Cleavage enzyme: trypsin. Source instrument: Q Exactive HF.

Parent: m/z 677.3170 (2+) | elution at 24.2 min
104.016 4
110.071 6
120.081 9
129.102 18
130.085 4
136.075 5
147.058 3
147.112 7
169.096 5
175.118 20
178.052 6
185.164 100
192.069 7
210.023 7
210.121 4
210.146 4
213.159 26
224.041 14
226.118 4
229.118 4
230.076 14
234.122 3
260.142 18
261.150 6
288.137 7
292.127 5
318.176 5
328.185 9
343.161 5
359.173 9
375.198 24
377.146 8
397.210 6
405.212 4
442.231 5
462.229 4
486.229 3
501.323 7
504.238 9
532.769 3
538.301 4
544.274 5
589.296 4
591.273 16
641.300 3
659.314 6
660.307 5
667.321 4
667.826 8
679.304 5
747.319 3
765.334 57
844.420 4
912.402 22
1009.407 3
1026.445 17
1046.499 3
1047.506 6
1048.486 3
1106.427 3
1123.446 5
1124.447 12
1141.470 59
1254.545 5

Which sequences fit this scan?
* VIDNFSSSEGGNK (prob. 99%)

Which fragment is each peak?
185.164,a2
1141.470,y11
765.334,y8
213.159,b2
375.198,y4
912.402,y9
129.102,y1-H2O
1026.445,y10
591.273,y6
230.076,int(DN)
1124.447,y11-NH3
328.185,b3
120.081,immonium F
504.238,y5
377.146,int(DNF)
147.112,y1
442.231,b4
343.161,int(IDN)
1254.545,y12
318.176,y3
589.296,b5
229.118,int(ID)
130.085,y1-NH3
747.319,y8-H2O
486.229,y5-H2O

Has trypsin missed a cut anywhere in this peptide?
No.

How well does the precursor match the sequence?
Theory gives m/z 677.3177; the error is then -1.0 ppm.

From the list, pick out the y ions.
y1, y3, y4, y5, y6, y8, y9, y10, y11 and y12.

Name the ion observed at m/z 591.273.
m/z 591.273 is labelled y6, which refers to the last 6 residues (SEGGNK), charge 1+.